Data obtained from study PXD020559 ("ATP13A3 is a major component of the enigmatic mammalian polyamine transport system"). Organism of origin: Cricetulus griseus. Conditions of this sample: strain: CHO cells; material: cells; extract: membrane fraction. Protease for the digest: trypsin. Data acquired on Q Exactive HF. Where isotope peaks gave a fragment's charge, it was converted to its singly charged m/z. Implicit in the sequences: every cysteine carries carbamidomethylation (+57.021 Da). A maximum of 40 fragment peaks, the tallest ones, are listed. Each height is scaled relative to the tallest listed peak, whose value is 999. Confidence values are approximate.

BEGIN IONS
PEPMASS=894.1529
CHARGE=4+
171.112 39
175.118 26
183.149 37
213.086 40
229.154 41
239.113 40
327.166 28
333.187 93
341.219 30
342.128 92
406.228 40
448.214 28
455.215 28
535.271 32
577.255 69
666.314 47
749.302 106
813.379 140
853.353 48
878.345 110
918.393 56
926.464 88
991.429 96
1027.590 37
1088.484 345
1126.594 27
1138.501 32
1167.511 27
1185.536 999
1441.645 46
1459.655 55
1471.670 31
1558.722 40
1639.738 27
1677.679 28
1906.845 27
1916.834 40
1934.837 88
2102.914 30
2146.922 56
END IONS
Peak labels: nothing assigned
Shortlist: unidentified